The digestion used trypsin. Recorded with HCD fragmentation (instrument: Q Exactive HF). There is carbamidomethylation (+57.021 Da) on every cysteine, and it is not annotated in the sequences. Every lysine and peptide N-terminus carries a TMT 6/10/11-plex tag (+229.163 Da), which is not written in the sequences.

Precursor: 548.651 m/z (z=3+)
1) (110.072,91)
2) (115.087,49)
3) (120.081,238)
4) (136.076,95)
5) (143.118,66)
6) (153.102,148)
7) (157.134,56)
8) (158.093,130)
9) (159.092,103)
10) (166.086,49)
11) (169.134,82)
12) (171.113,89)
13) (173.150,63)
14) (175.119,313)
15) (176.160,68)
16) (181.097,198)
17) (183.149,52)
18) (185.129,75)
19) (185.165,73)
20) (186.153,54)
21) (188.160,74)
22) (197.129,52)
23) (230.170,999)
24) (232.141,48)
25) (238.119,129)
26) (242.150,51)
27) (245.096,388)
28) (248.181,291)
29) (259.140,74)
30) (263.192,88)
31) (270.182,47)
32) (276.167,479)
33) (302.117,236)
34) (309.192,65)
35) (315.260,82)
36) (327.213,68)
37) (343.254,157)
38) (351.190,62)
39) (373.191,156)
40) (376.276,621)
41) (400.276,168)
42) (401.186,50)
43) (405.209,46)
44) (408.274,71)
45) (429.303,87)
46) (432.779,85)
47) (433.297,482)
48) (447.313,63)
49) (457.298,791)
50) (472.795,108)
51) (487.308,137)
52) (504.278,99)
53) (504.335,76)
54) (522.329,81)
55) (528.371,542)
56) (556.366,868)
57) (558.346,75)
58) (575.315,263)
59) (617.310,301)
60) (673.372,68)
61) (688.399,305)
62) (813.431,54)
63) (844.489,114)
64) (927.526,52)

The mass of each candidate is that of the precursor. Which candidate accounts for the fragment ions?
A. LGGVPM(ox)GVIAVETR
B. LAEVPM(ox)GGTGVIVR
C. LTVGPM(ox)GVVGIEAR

Selected: A, LGGVPM(ox)GVIAVETR.

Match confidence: 0.99
Matched peaks: 175.119 [y1]; 276.167 [y2]; 405.209 [y3]; 504.278 [y4]; 575.315 [y5]; 688.399 [y6]; 844.489 [y8]; 343.254 [b1]; 400.276 [b2]; 457.298 [b3]; 556.366 [b4]; 158.093 [y1-NH3]; 259.140 [y2-NH3]; 927.526 [y9-CH4SO]; 315.260 [a1]; 429.303 [a3]; 528.371 [a4]; 270.182 [internal-GVI]; 302.117 [internal-PM(ox)G]; 401.186 [internal-GVPM(ox)]; 230.170 [whole tag]